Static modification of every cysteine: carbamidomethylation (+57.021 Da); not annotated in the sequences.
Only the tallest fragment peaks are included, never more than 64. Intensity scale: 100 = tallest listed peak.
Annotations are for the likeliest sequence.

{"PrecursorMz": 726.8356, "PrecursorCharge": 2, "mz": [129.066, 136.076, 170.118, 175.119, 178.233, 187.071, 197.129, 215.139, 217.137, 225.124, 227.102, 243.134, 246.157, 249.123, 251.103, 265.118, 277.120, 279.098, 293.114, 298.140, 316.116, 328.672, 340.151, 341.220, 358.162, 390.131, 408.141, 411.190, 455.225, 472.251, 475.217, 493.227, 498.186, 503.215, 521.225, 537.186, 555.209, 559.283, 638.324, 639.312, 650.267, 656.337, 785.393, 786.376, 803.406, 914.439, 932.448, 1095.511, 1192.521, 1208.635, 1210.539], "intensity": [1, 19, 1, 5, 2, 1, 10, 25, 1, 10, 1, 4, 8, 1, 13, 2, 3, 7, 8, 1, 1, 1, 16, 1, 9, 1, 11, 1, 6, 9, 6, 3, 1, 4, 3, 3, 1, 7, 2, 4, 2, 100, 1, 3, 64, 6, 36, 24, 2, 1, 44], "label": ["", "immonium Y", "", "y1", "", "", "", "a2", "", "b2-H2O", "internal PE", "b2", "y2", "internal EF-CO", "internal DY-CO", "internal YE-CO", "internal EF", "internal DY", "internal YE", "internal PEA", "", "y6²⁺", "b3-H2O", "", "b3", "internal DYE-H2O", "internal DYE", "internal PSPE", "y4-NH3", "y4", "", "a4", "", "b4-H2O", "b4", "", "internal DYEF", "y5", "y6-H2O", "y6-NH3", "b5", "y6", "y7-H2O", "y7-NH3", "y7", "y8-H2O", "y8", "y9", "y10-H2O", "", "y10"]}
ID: EIDYEFPSPEAR
ID confidence: almost certain
Mods: none; Error: -0.2 ppm; Cleavages seen: 9 of 11; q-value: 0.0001; Protein match: Protein yellow (LOC113498622, A0A7E5W1J7); Species: Trichoplusia ni; Residues the ladder does not order: E1-I2, P9-E10

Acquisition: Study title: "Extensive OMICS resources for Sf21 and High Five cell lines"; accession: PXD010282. The study covers Spodoptera frugiperda and Trichoplusia ni. Recorded for this sample: strain: High Five; material: cells; extract: tryptic peptides, high pH reversed-phase prefractionated; method: MaxQuant Andromeda peak list, HCD FTMS. Proteins were subjected to digestion with trypsin. Fragment peaks have been charge-reduced to 1+ wherever their charge could be determined.